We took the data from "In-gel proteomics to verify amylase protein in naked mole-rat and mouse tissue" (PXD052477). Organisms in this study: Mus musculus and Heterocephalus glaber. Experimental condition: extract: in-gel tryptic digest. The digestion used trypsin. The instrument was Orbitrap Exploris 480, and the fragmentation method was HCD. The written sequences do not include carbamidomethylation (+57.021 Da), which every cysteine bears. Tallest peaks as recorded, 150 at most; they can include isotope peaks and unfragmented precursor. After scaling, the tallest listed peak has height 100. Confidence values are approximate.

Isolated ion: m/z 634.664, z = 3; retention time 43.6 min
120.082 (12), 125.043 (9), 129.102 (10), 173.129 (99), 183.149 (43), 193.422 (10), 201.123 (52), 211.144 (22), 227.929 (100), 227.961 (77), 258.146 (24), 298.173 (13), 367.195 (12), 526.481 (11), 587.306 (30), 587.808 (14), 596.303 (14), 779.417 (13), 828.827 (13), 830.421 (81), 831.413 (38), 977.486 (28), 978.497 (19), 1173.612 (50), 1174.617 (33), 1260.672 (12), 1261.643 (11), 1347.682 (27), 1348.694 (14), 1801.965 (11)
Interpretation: SLGSPLSSPVFPHSGFGTK (confidence 0.90)
Modified residues: none
Formula: C87H132N22O26
Theoretical neutral mass: 1900.9683 Da
Intensity explained: 65%
Species: Heterocephalus glaber
Cleavage: one end was not made by the enzyme
Stretches of unproven order: S1-L2, P5-L6, P9-V10, P12-H13, S14-K19
Annotation: {"120.082": "immonium F", "129.102": "y1-H2O", "173.129": "a2", "183.149": "internal PL-CO", "201.123": "b2", "211.144": "internal PL", "258.146": "b3", "587.306": "y11²⁺", "587.808": "y11²⁺ isotope", "596.303": "y6", "779.417": "y15²⁺", "830.421": "y8", "977.486": "y9", "978.497": "y9 isotope", "1173.612": "y11", "1174.617": "y11 isotope", "1347.682": "y13", "1348.694": "y13 isotope"}